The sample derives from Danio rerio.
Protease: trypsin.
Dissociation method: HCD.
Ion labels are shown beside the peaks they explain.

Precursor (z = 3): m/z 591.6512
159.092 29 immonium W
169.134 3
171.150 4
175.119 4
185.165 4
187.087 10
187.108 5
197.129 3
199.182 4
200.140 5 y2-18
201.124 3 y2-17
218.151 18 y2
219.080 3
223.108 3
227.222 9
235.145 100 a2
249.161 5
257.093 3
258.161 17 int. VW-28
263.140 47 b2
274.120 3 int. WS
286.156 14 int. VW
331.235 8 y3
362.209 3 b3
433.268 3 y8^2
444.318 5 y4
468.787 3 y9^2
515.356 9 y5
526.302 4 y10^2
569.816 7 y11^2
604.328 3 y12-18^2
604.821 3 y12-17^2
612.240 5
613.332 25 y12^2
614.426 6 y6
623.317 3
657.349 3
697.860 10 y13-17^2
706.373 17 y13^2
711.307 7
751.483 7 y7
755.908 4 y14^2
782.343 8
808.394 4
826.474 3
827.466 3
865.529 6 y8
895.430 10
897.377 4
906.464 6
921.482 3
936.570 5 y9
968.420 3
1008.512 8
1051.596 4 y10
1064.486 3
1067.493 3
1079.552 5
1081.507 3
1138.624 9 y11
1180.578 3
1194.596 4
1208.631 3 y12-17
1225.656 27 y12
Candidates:
1. YVVWSSDANHVALLAK | very strong, 99%
Modified residues: none | Chemical formula: C82H125N21O23 | Calculated mass: 1771.9257 Da | Precursor error: +3.4 ppm | Intensity explained: 73% | Protein: Coatomer subunit alpha (copa, Q6DRK5) | Location: 493-508 | Organism: Danio rerio | Measured neutral mass: 1771.932 Da